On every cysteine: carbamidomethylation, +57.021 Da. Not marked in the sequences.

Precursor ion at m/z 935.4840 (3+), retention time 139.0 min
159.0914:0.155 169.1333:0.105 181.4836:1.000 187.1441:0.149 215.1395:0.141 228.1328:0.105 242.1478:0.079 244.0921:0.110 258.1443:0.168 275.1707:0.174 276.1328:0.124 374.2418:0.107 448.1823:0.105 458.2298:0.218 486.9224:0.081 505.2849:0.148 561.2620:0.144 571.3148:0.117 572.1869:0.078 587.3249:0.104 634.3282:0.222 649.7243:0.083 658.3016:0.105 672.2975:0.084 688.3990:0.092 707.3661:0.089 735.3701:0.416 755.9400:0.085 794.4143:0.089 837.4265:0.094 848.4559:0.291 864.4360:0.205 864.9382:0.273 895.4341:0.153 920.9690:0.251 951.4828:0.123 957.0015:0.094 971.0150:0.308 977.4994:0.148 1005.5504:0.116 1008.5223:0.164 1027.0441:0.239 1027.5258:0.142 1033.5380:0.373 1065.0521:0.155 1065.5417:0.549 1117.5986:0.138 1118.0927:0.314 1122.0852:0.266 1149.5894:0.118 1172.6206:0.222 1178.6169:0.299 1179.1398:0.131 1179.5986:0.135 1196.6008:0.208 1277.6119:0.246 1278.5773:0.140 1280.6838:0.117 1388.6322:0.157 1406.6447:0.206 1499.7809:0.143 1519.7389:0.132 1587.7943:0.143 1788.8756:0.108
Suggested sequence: FAGLSLVQLNELLEDEGQLTEMVQK - 99%
Modifications: none
Molecular formula: C123H202N30O42S
Share of listed intensity explained: 28%
Species: Homo sapiens
Order not fixed by the main ion series: F1-G3, L4-V7, Q8-E11, D15-E16, G17-Q18, Q24-K25
Annotated peaks:
* 258.1443 = y(2)-NH3
* 275.1707 = y(2)
* 276.1328 = b(3)
* 374.2418 = y(3)
* 505.2849 = y(4)
* 571.3148 = b(6)-H2O
* 634.3282 = y(5)
* 688.3990 = b(7)
* 735.3701 = y(6)
* 848.4559 = y(7)
* 1033.5380 = y(9)
* 1172.6206 = b(11)
* 1277.6119 = y(11)
* 1388.6322 = y(12)-H2O
* 1406.6447 = y(12)
* 1519.7389 = y(13)

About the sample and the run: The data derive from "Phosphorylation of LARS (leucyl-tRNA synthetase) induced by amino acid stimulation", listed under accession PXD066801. The sample was prepared from Homo sapiens. Proteins were cut into peptides with trypsin. Which instrument? Orbitrap Eclipse.